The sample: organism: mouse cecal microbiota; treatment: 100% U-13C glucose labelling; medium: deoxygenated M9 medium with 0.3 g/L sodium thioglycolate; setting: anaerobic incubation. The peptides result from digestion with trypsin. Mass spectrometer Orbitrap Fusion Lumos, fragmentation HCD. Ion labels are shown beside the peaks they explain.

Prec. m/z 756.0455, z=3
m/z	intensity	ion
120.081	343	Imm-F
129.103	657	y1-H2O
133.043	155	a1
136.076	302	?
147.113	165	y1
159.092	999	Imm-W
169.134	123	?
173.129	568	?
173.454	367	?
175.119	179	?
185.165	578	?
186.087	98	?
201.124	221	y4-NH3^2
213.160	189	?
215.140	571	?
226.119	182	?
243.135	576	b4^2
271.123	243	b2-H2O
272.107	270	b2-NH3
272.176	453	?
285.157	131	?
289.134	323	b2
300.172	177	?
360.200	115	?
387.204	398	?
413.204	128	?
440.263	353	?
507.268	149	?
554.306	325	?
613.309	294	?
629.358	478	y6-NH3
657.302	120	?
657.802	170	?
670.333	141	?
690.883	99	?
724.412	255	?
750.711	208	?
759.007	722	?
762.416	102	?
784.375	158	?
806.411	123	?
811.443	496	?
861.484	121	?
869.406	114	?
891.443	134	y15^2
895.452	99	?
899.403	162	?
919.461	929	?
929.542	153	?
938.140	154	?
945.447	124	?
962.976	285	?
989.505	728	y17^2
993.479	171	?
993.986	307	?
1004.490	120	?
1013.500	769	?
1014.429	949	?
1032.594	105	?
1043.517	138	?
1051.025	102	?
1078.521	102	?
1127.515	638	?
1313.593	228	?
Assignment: C(+57.02)KPVFIEMDGWKEDITGIK
Confidence: 0.60
Neutral mass: 2265.115 Da
Likely interfering peptide: VLQGERPM(+15.99)AADDKLLGEFNLSGINPAPR, 4+, precursor 756.89. Ions: y1 = 175.119, b2 = 213.160, y4 = 440.263, y5 = 554.306, y7 = 724.412, y8 = 811.443